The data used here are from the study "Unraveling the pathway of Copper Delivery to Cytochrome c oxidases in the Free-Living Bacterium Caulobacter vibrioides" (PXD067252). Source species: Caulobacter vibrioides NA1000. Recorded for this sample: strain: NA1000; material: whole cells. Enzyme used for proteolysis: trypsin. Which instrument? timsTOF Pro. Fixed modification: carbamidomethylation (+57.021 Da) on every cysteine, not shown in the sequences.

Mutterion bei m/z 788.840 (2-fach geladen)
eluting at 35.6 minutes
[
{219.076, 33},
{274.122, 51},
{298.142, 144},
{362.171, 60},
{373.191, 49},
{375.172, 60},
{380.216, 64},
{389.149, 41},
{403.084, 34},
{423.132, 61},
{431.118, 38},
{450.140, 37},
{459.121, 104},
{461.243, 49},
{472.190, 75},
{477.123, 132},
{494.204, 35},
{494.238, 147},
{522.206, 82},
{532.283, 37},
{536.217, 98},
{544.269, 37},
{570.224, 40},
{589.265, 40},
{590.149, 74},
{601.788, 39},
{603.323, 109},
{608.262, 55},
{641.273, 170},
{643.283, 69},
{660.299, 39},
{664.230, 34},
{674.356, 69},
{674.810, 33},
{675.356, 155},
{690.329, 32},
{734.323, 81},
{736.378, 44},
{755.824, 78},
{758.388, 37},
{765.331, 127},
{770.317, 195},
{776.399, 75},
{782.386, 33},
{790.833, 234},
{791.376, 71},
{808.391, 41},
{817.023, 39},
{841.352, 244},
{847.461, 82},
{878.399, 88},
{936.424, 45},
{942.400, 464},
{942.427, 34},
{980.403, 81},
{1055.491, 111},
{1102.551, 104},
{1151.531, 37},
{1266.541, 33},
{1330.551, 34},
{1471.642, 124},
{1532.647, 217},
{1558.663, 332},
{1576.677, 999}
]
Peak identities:
- 494.238: y4
- 641.273: y5 +M(+15.99)
- 770.317: y6 +E
- 841.352: y7 +A
- 942.400: y8 +T
- 1055.491: y9 +L
- 608.262: y10 2+ +C
- 1330.551: y11 +D
- 362.171: b3 +VFD
- 522.206: b4 +C
- 936.424: b8
- 878.399: y8-CH4SO
- 1266.541: y11-CH4SO
- 1576.677: precursor
- 375.172: int(CLT)
- 389.149: int(DCL)
- 423.132: int(FDC)
- 536.217: int(FDCL)
Putative peptide: VFDCLTAEM(+15.99)N(+0.98)GFR (high)
Modified residues: oxidation on M9 and deamidation on N10
Chemical formula: C67H101N17O23S2
Calculated mass: 1575.6698 Da
Cleavages seen: 8 of 12
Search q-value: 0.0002
Species: Caulobacter vibrioides
Measured neutral mass: 1575.665 Da
Residues whose order the peaks leave open: V1-F2, N10-R13